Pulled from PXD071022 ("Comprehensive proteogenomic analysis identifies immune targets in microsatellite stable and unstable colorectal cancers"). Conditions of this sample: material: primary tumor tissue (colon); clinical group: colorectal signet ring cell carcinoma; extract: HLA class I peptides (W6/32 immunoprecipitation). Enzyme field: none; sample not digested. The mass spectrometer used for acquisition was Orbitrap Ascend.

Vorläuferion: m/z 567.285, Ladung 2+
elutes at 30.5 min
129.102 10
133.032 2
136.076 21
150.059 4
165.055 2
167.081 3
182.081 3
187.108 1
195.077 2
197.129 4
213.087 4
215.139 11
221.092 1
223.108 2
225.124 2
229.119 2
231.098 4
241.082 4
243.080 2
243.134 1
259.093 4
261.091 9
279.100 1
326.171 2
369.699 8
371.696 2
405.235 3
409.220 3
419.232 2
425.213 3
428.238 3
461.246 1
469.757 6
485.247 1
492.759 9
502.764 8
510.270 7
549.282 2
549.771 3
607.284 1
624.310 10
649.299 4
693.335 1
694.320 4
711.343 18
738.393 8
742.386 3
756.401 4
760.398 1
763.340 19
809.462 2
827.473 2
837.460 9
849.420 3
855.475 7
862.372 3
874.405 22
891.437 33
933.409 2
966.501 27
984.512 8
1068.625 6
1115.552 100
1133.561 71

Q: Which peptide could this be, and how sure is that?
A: ELKNRDVEM (confidence 99%)

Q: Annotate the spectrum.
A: 150.059 is y1, 215.139 is a2, 225.124 is b2-H2O, 243.134 is b2, 261.091 is y2-H2O, 279.100 is y2, 369.699 is b6-H2O++, 419.232 is b7-H2O++, 428.238 is b7++, 485.247 is int(NRDV), 492.759 is b8++, 502.764 is y8++, 649.299 is y5, 738.393 is b6-H2O, 756.401 is b6, 763.340 is y6, 827.473 is a7, 837.460 is b7-H2O, 855.475 is b7, 874.405 is y7-NH3, 891.437 is y7, 966.501 is b8-H2O, 984.512 is b8, 1133.561 is prec
Likely interfering peptide: EEYSNTRAY [z=2] - 182.081 is y1, 259.093 is b2, 409.220 is y3, 510.270 is y4, 624.310 is y5, 711.343 is y6